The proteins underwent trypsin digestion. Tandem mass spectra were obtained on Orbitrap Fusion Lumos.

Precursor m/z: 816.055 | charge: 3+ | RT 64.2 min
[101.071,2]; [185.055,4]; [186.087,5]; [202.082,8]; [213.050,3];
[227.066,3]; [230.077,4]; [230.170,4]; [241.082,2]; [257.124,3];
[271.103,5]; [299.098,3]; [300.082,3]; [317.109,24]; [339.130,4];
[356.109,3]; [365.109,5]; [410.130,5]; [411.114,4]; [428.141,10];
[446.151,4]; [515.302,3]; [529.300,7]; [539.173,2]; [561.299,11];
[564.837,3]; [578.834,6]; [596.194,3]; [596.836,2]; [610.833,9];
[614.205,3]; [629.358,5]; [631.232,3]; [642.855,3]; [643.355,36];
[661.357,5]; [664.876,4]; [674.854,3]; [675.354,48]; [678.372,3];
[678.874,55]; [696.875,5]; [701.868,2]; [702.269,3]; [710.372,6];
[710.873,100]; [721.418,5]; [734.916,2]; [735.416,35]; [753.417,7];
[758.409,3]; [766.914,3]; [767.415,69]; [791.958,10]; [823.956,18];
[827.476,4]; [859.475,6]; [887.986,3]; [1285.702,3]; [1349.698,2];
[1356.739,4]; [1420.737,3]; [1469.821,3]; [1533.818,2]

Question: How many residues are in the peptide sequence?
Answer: A total of 17 residues.

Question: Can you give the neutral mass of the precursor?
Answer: It is 2445.143 Da, since (m/z − 1.00728) × 3 gives that value.

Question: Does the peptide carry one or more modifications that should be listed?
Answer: Affirmative: a TMT 6/10/11-plex tag on the N-terminus, oxidation on M1, a TMT 6/10/11-plex tag on K2 and phosphorylation on S16.

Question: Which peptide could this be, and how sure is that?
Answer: (+229.16)-M(+15.99)K(+229.16)EEEVEALLAGQEDS(+79.97)N
Reliability: 99%

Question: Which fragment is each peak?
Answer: 101.07: immonium Q, 186.09: int. GQ, 202.08: y2-H3PO4, 230.17: whole tag, 257.12: int. AGQ, 317.11: y3-H3PO4, 446.15: y4-H3PO4, 561.30: b5++, 610.83: b6++, 631.23: y6-H3PO4, 675.35: b7++, 701.87: b8-H2O++, 702.27: y7-H3PO4, 710.87: b8++, 758.41: b9-H2O++, 767.42: b9++, 823.96: b10++, 859.48: b11++, 887.99: b12++, 1285.70: b7-CH4SO, 1349.70: b7, 1356.74: b8-CH4SO, 1420.74: b8, 1469.82: b9-CH4SO, 1533.82: b9

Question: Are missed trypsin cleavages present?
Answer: 1 missed: after K2.